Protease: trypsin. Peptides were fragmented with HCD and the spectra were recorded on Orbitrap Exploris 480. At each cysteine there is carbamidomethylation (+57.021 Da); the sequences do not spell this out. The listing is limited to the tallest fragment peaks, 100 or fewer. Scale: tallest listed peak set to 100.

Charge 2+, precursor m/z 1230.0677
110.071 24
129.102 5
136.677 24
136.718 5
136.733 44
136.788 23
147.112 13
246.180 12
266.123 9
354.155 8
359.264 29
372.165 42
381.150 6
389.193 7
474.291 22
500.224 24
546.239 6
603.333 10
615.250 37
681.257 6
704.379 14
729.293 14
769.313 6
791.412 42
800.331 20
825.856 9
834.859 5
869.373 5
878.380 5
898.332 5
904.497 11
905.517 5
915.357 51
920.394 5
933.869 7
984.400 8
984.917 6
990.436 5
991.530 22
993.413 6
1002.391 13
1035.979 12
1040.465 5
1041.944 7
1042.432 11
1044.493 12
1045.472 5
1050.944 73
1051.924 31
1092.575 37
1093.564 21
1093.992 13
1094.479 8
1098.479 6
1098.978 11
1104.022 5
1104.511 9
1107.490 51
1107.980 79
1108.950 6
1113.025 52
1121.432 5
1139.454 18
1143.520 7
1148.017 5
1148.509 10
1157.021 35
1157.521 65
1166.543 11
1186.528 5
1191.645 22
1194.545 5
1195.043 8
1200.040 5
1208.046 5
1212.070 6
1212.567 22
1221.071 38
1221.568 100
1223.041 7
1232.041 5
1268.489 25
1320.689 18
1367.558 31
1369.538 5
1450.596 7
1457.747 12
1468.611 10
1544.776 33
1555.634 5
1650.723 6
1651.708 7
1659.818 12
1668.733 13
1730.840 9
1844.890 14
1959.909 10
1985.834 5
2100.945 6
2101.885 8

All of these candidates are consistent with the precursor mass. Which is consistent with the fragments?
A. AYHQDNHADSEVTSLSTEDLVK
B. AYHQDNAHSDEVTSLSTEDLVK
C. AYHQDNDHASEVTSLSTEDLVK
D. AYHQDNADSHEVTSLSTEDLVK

Best fit: D
b and y ions with a match: 35 for A, 37 for B, 35 for C and 40 for D.

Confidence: firm, 99%
Annotated peaks: 147.11 -> y1; 246.18 -> y2; 359.26 -> y3; 474.29 -> y4; 603.33 -> y5; 704.38 -> y6; 791.41 -> y7; 904.50 -> y8; 991.53 -> y9; 1092.58 -> y10; 1191.65 -> y11; 1320.69 -> y12; 1457.75 -> y13; 1544.78 -> y14; 1659.82 -> y15; 1730.84 -> y16; 1844.89 -> y17; 1959.91 -> y18; 1044.49 -> y19²⁺; 1113.03 -> y20²⁺; 1194.55 -> y21²⁺; 372.17 -> b3; 500.22 -> b4; 615.25 -> b5; 729.29 -> b6; 800.33 -> b7; 915.36 -> b8; 1002.39 -> b9; 1139.45 -> b10; 1268.49 -> b11; 1367.56 -> b12; 1468.61 -> b13; 1555.63 -> b14; 1668.73 -> b15; 834.86 -> b15²⁺; 878.38 -> b16²⁺; 1985.83 -> b18; 1050.94 -> b19²⁺; 1107.49 -> b20²⁺; 1157.02 -> b21²⁺; 129.10 -> y1-H2O; 1035.98 -> y19-NH3²⁺; 1104.02 -> y20-H2O²⁺; 1104.51 -> y20-NH3²⁺; 354.16 -> b3-H2O; 898.33 -> b8-NH3; 1121.43 -> b10-H2O; 1450.60 -> b13-H2O; 769.31 -> b14-H2O²⁺; 1650.72 -> b15-H2O; 1651.71 -> b15-NH3; 825.86 -> b15-H2O²⁺; 869.37 -> b16-H2O²⁺; 920.39 -> b17-NH3²⁺; 984.92 -> b18-NH3²⁺; 1042.43 -> b19-NH3²⁺; 1098.48 -> b20-H2O²⁺; 1148.02 -> b21-H2O²⁺; 1148.51 -> b21-NH3²⁺; 1221.07 -> precursor-H2O²⁺; 266.12 -> internal HQ; 381.15 -> internal HQD; 110.07 -> imm H; 1098.98 -> b20-H2O²⁺ iso1; 1157.52 -> b21²⁺ iso1; 1195.04 -> y21²⁺ iso1; 1221.57 -> precursor-H2O²⁺ iso1